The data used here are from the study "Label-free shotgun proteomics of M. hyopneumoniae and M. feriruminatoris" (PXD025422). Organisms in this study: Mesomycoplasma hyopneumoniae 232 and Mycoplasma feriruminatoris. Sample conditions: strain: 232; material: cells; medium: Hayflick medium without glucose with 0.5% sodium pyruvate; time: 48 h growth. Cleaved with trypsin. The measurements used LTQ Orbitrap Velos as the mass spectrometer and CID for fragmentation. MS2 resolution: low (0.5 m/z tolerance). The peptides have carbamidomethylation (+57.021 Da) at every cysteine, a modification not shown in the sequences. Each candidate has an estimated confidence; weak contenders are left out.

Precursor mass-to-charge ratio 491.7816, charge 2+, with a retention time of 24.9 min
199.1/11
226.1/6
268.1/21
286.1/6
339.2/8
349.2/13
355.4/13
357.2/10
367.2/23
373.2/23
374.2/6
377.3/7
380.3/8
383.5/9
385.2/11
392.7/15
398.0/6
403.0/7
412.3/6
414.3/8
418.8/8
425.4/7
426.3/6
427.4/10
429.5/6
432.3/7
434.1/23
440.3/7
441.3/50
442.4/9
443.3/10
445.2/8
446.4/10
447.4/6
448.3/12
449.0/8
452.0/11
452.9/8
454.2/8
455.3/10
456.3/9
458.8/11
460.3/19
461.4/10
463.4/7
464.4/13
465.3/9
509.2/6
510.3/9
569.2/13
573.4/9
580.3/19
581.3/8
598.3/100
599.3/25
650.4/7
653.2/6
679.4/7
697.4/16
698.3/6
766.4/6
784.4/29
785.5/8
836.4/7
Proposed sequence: TPSVPKPEK
ID confidence: secure, 99%
Formula: C44H75N11O14
Error: -0.9 ppm
Intensity explained: 51%
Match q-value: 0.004
Source protein: Surface lipoprotein (p65, Q5ZZN0)
Organism: Mesomycoplasma hyopneumoniae
Measured neutral mass: 981.549 Da
Stretches of unproven order: P5-K6, P7-E8
Ions assigned: y3 (373.2); y5 (598.3); y6 (697.4); y6²⁺ (349.2); y7 (784.4); y7²⁺ (392.7); y8²⁺ (441.3); b2 (199.1); b3 (286.1); b4 (385.2); b8 (836.4); y5-H2O (580.3); y7-H2O (766.4); b3-H2O (268.1); b4-H2O (367.2); a4 (357.2); y3 13C (374.2); y5 13C (599.3); y6 13C (698.3); y7 13C (785.5)